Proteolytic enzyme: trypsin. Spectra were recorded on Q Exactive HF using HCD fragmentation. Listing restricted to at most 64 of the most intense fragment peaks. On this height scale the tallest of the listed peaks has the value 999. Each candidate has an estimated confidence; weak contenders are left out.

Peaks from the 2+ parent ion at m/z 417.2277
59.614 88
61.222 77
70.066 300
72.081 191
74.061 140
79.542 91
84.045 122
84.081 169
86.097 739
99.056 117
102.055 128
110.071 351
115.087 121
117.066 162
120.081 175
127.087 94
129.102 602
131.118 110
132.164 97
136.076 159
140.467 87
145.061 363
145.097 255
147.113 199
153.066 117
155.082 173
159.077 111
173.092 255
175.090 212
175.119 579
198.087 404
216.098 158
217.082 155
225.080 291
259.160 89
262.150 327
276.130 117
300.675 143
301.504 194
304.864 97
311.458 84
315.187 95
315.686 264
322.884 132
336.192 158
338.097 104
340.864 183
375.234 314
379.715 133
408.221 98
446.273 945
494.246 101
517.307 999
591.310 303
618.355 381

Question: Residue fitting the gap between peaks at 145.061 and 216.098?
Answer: A difference of 71.037 is observed; it matches alanine (A), residue mass 71.037.

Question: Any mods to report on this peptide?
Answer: No, nothing to report.

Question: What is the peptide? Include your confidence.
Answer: GSATAALSR 0.99

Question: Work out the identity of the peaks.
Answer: Imm-T (74.061), Imm-L/I (86.097), a2 (117.066), b2 (145.061), int(AT-CO) (145.097), int(AT-H2O) (155.082), int(SA) (159.077), int(AT) (173.092), y1 (175.119), b3-H2O (198.087), b3 (216.098), y5^2+ (259.160), y2 (262.150), y6-H2O^2+ (300.675), y7-H2O^2+ (336.192), y3 (375.234), y8-H2O^2+ (379.715), prec-H2O^2+ (408.221), y4 (446.273), y5 (517.307), y6 (618.355)

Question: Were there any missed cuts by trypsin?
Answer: None were missed.